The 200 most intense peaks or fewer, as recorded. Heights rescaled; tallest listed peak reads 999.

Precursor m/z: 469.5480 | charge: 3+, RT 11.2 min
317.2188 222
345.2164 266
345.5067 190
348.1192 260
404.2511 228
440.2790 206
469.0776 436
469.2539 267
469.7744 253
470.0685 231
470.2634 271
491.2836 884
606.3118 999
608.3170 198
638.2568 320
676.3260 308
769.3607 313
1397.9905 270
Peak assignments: 317.2188 y3, 404.2511 y4, 491.2836 y5, 606.3118 y6, 638.2568 b5
Call: AKDC[Carbamidomethyl]YYDSSVAK (fairly confident)
Mods: carbamidomethylation on C4 | Chemical formula: C60H91N15O22S | Monoisotopic mass: 1405.6184 Da | Mass error: +2.7 ppm | Intensity explained: 43% | Backbone bonds with an ion: 5 of 11 | Taxon: Mus musculus | Precursor neutral mass: 1405.622 Da

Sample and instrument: The analysed material came from Mus musculus. Protein cleavage by trypsin. Tandem mass spectra were obtained on Q Exactive by means of HCD fragmentation.